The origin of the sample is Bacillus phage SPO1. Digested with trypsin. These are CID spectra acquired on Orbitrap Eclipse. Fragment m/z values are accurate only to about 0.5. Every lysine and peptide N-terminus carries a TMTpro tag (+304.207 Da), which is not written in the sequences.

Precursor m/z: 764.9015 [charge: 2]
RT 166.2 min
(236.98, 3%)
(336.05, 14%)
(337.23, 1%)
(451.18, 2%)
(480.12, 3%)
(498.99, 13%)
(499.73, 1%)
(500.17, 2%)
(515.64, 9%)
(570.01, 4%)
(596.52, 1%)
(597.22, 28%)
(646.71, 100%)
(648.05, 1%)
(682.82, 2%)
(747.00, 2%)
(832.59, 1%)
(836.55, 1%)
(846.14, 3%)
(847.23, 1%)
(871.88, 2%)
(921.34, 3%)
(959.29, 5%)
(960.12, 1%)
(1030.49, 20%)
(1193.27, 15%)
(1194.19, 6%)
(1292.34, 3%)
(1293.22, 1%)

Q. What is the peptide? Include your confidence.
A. QAGGEVLAYVW[+31.9898] (90%)

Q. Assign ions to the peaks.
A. {"y1": 236.98, "y2": 336.05, "y3": 498.99, "y4": 570.01, "b6": 846.14, "b7": 959.29, "b8": 1030.49, "b9": 1193.27, "b10": 1292.34, "b6 M+1": 847.23, "b7 M+1": 960.12, "b9 M+1": 1194.19, "b10 M+1": 1293.22}

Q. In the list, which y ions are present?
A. y1, y2, y3 and y4.

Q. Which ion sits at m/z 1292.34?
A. m/z 1292.34 corresponds to b10, i.e. the first 10 residues (QAGGEVLAYV), charge 1+.

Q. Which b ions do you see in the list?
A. b6, b7, b8, b9 and b10.

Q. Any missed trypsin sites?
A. Zero.